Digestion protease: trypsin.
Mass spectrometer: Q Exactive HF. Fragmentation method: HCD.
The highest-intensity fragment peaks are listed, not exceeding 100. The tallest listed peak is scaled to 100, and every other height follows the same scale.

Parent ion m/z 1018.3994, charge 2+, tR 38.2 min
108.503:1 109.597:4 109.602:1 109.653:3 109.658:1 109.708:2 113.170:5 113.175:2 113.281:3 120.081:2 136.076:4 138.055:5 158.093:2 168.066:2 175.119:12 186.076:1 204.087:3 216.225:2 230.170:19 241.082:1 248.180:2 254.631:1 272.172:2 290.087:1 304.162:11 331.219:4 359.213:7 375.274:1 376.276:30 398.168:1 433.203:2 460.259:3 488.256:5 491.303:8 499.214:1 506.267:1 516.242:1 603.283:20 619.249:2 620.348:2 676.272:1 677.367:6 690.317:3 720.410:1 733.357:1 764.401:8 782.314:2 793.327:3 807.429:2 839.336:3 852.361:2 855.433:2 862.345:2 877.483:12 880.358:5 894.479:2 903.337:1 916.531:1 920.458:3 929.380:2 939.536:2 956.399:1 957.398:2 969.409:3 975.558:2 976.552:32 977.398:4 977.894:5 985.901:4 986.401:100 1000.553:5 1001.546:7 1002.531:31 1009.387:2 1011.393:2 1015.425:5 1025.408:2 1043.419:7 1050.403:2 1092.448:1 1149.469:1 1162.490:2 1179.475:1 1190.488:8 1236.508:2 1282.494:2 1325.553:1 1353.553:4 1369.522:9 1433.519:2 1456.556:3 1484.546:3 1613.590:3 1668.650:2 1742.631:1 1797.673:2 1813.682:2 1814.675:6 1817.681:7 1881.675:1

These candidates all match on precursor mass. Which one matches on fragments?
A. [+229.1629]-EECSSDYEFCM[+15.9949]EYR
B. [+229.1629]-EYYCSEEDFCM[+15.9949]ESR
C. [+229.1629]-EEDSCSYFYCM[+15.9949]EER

C fits best.

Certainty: 0.99
Fragment assignments:
  120.08 imm F
  136.08 imm Y
  158.09 y1-NH3
  175.12 y1
  230.17 intact tag
  304.16 y2
  331.22 a1
  359.21 b1
  433.20 y3
  460.26 a2
  488.26 b2
  516.24 y4-CH4SO
  603.28 b3
  619.25 y5-CH4SO
  690.32 b4
  782.31 y6-CH4SO
  793.33 b5
  852.36 a6
  862.35 b6-H2O
  880.36 b6
  929.38 y7-CH4SO
  986.40 p-CH4SO^2
  1009.39 p-H2O^2
  1015.43 a7
  1025.41 b7-H2O
  1043.42 b7
  1092.45 y8-CH4SO
  1162.49 a8
  1179.48 y9-CH4SO
  1190.49 b8
  1282.49 y10-CH4SO
  1325.55 a9
  1353.55 b9
  1369.52 y11-CH4SO
  1433.52 y11
  1456.56 b10
  1484.55 y12-CH4SO
  1613.59 y13-CH4SO
  1668.65 b12-CH4SO
  1797.67 b13-CH4SO